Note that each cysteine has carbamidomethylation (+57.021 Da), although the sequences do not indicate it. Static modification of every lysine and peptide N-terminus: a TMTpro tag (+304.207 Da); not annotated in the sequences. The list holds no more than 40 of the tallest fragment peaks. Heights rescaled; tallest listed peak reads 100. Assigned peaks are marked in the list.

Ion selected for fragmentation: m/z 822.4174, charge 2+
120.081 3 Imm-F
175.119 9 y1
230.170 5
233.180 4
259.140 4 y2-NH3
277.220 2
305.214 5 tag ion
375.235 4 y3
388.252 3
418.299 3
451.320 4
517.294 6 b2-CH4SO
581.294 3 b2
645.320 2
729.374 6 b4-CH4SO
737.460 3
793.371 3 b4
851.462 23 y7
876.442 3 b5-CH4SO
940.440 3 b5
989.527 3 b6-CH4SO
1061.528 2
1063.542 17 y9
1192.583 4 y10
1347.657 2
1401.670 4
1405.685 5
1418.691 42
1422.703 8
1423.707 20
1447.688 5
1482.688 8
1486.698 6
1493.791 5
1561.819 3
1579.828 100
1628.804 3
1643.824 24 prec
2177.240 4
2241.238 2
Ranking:
- M[Oxidation]EPDFLSEVTR | 0.99
Calculated monoisotopic mass: 1642.8197 Da | Mass error: +0.3 ppm | Share of listed intensity explained: 33% | Protein's organism: Python bivittatus | Neutral mass: 1642.820 Da | Residues whose order the peaks leave open: P3-D4, L6-E8, V9-T10

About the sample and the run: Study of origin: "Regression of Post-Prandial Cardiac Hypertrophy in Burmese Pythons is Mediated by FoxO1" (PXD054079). Source species: Python bivittatus. Sample details: material: heart ventricle tissue; mixed: pooled feeding timepoints (TMT multiplex). Enzyme: trypsin. Tandem mass spectra were obtained on Q Exactive HF-X. Where isotope peaks gave a fragment's charge, it was converted to its singly charged m/z.